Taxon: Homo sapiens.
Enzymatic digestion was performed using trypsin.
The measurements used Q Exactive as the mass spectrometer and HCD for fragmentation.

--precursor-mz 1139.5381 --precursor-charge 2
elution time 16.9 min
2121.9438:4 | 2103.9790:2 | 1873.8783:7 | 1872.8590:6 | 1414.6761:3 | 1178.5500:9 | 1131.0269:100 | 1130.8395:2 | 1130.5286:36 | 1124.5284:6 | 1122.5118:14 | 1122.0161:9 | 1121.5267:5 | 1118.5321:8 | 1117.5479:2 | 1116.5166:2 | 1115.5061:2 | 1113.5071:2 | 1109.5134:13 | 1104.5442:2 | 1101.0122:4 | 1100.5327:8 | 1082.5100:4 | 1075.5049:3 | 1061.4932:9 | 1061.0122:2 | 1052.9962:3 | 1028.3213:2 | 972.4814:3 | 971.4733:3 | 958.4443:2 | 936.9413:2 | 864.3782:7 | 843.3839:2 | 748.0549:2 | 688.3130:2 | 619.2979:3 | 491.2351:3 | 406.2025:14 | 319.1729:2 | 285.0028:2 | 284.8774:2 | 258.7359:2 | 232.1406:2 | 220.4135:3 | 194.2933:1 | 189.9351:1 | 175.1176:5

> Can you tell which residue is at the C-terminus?
R, that is, arginine.

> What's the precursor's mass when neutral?
It is 2277.062 Da, since (m/z − 1.00728) × 2 gives that value.

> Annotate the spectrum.
y1 175.1176, y2 232.1406, y3 319.1729, y4 406.2025, y9 864.3782, y12 1178.5500, y18++ 958.4443, y20++ 1075.5049, b5 491.2351, b6 619.2979, b8 843.3839, b9 971.4733, b10 1100.5327, b13 1414.6761, b18 1872.8590, b18++ 936.9413, b21 2103.9790, b7-H2O 688.3130, b10-H2O 1082.5100, parent-H2O++ 1130.5286, parent-NH3++ 1131.0269, b9 isotope 972.4814, b18 isotope 1873.8783

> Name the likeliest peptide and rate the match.
AGPHQQSHKESARGQSGESSGR (99%)

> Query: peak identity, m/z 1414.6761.
The ion at m/z 1414.6761 is b13, corresponding to the first 13 residues (AGPHQQSHKESAR), charge 1+.

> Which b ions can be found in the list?
b5, b6, b8, b9, b10, b13, b18 and b21.